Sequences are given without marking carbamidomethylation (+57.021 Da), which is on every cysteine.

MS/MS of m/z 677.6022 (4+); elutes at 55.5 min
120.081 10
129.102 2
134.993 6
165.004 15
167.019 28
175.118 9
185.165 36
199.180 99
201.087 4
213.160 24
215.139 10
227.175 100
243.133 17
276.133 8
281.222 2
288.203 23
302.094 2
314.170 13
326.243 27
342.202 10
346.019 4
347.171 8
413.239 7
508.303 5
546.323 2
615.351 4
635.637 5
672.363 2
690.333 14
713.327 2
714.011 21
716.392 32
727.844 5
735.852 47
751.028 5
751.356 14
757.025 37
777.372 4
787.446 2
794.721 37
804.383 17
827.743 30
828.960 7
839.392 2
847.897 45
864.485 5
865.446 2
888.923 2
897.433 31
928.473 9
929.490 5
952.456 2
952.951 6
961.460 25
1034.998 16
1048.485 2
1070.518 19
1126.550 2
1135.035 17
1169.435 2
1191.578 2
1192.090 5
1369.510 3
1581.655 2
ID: LLVLEAFQVSHPCRQ(+0.98)PDTPTELR
Certainty: secure, 99%
Lower-ranked matches: none found
Modified residues: deamidation on Q15 | Formula: C119H191N33O37S | Monoisotopic mass: 2706.3799 Da | Share of listed intensity explained: 85% | Bonds covered: 16 of 22 | Protein's organism: Homo sapiens | Measured neutral mass: 2706.380 Da
Annotation:
- b2, 227.18
- a2, 199.18
- y12²⁺, 735.85
- y14²⁺, 847.90
- y20³⁺, 794.72
- y19³⁺, 757.03
- LV-CO internal, 185.17
- y6, 716.39
- y15²⁺, 897.43
- y21³⁺, 827.74
- b3, 326.24
- y16²⁺, 961.46
- LV internal, 213.16
- y2, 288.20
- y18³⁺, 714.01
- y18²⁺, 1070.52
- y13²⁺, 804.38
- LE internal, 243.13
- y19²⁺, 1135.04
- y17²⁺, 1035.00
- y17³⁺, 690.33
- LEA internal, 314.17
- Imm-F, 120.08
- VLE internal, 342.20
- LE-CO internal, 215.14
- y8, 928.47
- y1, 175.12
- FQ internal, 276.13
- AFQ internal, 347.17
- VLEA internal, 413.24
- y16-NH3²⁺, 952.95
- y5, 615.35
- EA internal, 201.09
- y22³⁺, 865.45
- y15-NH3²⁺, 888.92
- y16-H2O²⁺, 952.46
- y14-NH3²⁺, 839.39
- y20²⁺, 1191.58

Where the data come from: The sample comes from Homo sapiens. Proteins were cut into peptides with trypsin. Fragmentation used: HCD.